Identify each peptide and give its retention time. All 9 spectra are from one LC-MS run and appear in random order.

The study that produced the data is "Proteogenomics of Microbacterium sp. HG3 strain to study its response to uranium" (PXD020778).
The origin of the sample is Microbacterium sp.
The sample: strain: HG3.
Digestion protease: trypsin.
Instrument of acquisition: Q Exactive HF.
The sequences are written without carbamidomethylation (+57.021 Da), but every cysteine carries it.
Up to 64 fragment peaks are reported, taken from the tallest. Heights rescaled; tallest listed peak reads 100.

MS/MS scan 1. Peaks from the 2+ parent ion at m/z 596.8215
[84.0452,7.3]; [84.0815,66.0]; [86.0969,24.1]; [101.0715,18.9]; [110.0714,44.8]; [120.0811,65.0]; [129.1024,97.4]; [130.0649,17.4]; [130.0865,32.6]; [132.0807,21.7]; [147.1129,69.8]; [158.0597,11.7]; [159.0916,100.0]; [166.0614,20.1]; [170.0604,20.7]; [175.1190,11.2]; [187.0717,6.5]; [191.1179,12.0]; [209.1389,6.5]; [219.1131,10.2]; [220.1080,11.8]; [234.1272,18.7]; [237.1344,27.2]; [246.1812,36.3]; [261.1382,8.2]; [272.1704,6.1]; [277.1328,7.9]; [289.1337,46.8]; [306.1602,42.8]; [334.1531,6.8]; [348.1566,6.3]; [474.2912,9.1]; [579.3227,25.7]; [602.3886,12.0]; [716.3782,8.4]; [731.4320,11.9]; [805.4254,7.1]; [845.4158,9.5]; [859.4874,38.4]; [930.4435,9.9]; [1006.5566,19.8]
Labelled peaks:
* 147.1129 = y1
* 246.1812 = y2
* 474.2912 = y4
* 602.3886 = y5
* 731.4320 = y6
* 859.4874 = y7
* 1006.5566 = y8
* 334.1531 = b2
* 129.1024 = y1-H2O
* 130.0865 = y1-NH3
* 930.4435 = b7-NH3
* 306.1602 = a2
* 84.0452 = imm(E-H2O)
* 84.0815 = imm(K-NH3)
* 101.0715 = imm(Q)
* 120.0811 = imm(F)
* 159.0916 = imm(W)
ID: WFQEKVEVK
Est. probability: 99%
RT (min): 31.0

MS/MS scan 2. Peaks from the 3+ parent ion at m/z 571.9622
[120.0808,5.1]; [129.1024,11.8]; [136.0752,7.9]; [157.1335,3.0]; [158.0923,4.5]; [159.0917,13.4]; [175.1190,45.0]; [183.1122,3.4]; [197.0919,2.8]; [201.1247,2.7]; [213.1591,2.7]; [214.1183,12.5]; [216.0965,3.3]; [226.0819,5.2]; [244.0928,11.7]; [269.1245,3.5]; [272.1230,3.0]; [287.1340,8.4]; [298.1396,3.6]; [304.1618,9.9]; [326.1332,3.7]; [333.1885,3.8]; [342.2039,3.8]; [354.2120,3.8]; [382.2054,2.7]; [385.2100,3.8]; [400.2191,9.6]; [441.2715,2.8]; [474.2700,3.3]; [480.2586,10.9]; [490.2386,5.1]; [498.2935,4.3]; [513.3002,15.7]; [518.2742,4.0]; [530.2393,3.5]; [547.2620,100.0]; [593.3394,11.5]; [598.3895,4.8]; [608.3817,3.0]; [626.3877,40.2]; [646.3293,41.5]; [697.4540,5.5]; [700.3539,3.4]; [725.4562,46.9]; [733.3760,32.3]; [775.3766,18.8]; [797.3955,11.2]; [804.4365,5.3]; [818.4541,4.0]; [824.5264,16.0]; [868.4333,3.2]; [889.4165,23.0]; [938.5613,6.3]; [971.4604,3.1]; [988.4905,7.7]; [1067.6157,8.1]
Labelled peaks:
* 175.1190 = y1
* 333.1885 = y3
* 480.2586 = y4
* 593.3394 = y5
* 797.3955 = y7
* 868.4333 = y8
* 518.2742 = b4
* 733.3760 = b6
* 158.0923 = y1-NH3
* 804.4365 = y8-CH4SO
* 120.0808 = b2-NH3++
ID: RVFDTNLAGM[Oxidation]LFSAR
Est. probability: 99%
Likely also present: KGVDLLVVNEVGWER, charge 3, m/z 571.65; its peaks: y2 304.1618, b4 400.2191, y3 490.2386, b5 513.3002, y4 547.2620, b6 626.3877, y5 646.3293, b7 725.4562, y6 775.3766, b8 824.5264, y7 889.4165, b9 938.5613, y8 988.4905, b10 1067.6157
RT (min): 73.1

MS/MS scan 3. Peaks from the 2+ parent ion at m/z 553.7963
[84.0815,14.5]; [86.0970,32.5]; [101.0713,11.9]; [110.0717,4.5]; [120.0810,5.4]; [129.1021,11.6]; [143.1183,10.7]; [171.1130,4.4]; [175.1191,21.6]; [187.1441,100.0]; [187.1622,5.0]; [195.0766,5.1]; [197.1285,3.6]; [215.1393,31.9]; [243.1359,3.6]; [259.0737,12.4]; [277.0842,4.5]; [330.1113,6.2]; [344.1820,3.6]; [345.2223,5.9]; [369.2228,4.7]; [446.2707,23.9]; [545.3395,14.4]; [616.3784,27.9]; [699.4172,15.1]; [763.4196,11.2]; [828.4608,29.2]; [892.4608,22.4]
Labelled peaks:
* 175.1191 = y1
* 345.2223 = y3
* 446.2707 = y4
* 545.3395 = y5
* 616.3784 = y6
* 763.4196 = y7
* 892.4608 = y8
* 215.1393 = b2
* 344.1820 = b3
* 699.4172 = y7-CH4SO
* 828.4608 = y8-CH4SO
* 197.1285 = b2-H2O
* 187.1441 = a2
* 143.1183 = internal AV-CO
* 171.1130 = internal AV
* 243.1359 = internal LE
* 259.0737 = internal EM[Oxidation]-H2O
* 277.0842 = internal EM[Oxidation]
* 86.0970 = imm(L/I)
ID: TLEM[Oxidation]AVTGIR
Est. probability: 99%
RT (min): 40.0

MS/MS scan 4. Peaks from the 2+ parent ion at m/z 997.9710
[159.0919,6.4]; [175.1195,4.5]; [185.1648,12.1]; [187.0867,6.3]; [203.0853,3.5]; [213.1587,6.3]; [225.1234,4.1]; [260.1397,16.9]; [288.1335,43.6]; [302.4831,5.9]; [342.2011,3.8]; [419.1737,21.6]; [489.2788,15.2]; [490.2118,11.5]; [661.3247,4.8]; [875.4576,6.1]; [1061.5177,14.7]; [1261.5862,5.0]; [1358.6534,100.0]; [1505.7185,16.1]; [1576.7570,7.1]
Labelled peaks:
* 175.1195 = y1
* 489.2788 = y5
* 661.3247 = y7
* 875.4576 = y9
* 1061.5177 = y11
* 1261.5862 = y13
* 1358.6534 = y14
* 1505.7185 = y15
* 1576.7570 = y16
* 288.1335 = b2
* 419.1737 = b3
* 490.2118 = b4
* 260.1397 = a2
* 203.0853 = internal MA
* 159.0919 = imm(W)
ID: TWMAFPAEGETLGDTAAAR
Est. probability: 95%
RT (min): 82.5

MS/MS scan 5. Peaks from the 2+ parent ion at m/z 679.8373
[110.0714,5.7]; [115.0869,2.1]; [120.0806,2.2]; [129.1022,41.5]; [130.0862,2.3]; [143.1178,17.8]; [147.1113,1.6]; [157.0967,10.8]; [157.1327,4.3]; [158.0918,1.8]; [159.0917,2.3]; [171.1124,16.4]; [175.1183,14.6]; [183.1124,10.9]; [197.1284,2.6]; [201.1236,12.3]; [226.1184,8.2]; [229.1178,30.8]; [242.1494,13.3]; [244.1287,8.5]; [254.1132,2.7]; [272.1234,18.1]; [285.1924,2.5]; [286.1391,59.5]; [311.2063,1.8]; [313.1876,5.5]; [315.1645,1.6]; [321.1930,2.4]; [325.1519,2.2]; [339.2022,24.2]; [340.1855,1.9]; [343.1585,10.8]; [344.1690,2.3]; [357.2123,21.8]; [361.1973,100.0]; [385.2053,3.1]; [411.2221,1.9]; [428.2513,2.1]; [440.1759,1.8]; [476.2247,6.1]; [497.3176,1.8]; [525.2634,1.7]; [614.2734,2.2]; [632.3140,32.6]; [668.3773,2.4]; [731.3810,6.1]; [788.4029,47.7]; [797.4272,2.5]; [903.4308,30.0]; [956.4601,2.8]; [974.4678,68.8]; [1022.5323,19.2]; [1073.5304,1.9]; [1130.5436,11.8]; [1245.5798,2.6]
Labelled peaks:
* 175.1183 = y1
* 361.1973 = y2
* 476.2247 = y3
* 632.3140 = y5
* 731.3810 = y6
* 788.4029 = y7
* 903.4308 = y8
* 974.4678 = y9
* 1073.5304 = y10
* 1245.5798 = y12
* 229.1178 = b2
* 286.1391 = b3
* 385.2053 = b4
* 158.0918 = y1-NH3
* 344.1690 = y2-NH3
* 956.4601 = y9-H2O
* 201.1236 = a2
* 357.2123 = a4
* 129.1022 = internal GV-CO
* 143.1178 = internal VA-CO
* 157.0967 = internal GV
* 171.1124 = internal VA
* 272.1234 = internal DGV
* 313.1876 = internal GVGV
* 343.1585 = internal DGVA
* 159.0917 = imm(W)
ID: LDGVADGVGVDWR
Est. probability: 99%
RT (min): 67.4

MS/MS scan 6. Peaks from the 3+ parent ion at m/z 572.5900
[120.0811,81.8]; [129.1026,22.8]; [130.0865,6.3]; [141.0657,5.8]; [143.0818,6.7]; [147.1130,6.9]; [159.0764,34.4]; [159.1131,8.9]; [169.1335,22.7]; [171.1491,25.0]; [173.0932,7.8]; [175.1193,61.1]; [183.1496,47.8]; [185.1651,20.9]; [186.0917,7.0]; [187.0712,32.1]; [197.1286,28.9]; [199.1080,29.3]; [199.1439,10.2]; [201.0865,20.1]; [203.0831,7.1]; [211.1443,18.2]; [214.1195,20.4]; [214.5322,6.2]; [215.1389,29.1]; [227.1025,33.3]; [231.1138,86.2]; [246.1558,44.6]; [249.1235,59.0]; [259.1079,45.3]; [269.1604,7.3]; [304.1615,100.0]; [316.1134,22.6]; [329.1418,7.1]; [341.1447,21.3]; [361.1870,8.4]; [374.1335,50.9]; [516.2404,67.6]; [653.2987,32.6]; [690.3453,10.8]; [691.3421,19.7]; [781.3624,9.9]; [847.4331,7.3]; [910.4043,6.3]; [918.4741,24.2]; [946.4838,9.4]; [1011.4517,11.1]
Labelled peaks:
* 175.1193 = y1
* 304.1615 = y2
* 516.2404 = y4
* 653.2987 = y5
* 781.3624 = y6
* 910.4043 = y7
* 1011.4517 = y8
* 259.1079 = b2-H2O
* 374.1335 = b3-H2O
* 249.1235 = a2
* 159.0764 = internal DA-CO
* 173.0932 = internal AE-CO
* 187.0712 = internal DA
* 197.1286 = internal IT-H2O
* 201.0865 = internal AE
* 215.1389 = internal IT
* 316.1134 = internal DAE
* 120.0811 = imm(F)
ID: EFDAEITEQHPDER
Est. probability: 99%
RT (min): 30.6

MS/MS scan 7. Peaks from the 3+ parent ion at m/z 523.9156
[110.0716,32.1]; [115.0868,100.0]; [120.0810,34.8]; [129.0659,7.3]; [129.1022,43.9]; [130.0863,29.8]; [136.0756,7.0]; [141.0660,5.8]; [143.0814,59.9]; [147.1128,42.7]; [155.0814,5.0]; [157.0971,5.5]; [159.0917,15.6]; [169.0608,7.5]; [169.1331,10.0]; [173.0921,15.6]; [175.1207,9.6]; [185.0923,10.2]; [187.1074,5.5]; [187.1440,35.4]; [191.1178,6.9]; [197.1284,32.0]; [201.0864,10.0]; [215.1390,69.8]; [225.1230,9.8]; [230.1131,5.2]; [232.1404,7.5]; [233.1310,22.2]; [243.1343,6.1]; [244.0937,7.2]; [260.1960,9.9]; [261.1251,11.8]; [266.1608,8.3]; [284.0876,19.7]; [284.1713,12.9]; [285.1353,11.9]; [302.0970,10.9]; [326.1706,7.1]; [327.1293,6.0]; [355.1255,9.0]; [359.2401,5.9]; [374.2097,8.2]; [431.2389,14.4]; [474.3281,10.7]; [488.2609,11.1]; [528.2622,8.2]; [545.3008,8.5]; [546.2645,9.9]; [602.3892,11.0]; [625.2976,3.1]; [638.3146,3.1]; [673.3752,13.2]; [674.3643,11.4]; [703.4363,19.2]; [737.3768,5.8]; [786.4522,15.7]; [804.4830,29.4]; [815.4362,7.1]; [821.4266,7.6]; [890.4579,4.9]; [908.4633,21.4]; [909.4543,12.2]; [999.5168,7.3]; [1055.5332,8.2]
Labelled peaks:
* 147.1128 = y1
* 284.1713 = y2
* 431.2389 = y3
* 546.2645 = y4
* 674.3643 = y5
* 821.4266 = y6
* 908.4633 = y7
* 1055.5332 = y8
* 528.2622 = y8++
* 143.0814 = b2
* 129.1022 = y1-H2O
* 130.0863 = y1-NH3
* 266.1608 = y2-H2O
* 890.4579 = y7-H2O
* 115.0868 = a2
* 244.0937 = internal GDA
* 284.0876 = internal EGD-H2O
* 302.0970 = internal EGD
* 110.0716 = imm(H)
* 120.0810 = imm(F)
ID: AAEGDAFSFKDFHK
Est. probability: 99%
RT (min): 38.8

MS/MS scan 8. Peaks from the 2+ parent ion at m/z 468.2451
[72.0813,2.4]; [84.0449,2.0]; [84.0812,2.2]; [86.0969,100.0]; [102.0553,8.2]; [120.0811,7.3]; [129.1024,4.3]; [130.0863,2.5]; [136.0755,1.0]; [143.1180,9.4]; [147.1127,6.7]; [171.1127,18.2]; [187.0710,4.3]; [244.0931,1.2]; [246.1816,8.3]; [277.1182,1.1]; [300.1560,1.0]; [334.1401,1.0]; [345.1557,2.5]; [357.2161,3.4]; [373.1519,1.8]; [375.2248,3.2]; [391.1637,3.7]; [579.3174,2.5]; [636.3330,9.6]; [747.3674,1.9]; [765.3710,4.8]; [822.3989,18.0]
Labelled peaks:
* 147.1127 = y1
* 246.1816 = y2
* 375.2248 = y3
* 579.3174 = y5
* 636.3330 = y6
* 765.3710 = y7
* 822.3989 = y8
* 171.1127 = b2
* 300.1560 = b3
* 129.1024 = y1-H2O
* 130.0863 = y1-NH3
* 357.2161 = y3-H2O
* 747.3674 = y7-H2O
* 143.1180 = a2
* 187.0710 = internal GE
* 244.0931 = internal GEG
* 277.1182 = internal FE
* 334.1401 = internal GFE
* 391.1637 = internal EGGF
* 72.0813 = imm(V)
* 84.0449 = imm(E-H2O)
* 84.0812 = imm(K-NH3)
* 86.0969 = imm(L/I)
* 102.0553 = imm(E)
* 120.0811 = imm(F)
ID: LGEGGFEVK
Est. probability: 99%
RT (min): 35.7

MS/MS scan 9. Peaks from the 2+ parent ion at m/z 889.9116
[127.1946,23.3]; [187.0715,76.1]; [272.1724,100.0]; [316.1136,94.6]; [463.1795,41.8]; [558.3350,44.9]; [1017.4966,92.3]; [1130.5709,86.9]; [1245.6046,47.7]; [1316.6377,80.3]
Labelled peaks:
* 272.1724 = y2
* 558.3350 = y5
* 1017.4966 = y9
* 1130.5709 = y10
* 1245.6046 = y11
* 1316.6377 = y12
* 187.0715 = b2
* 316.1136 = b3
* 463.1795 = b4
ID: ADEFADLESQDTGKPR
Est. probability: 99%
RT (min): 36.7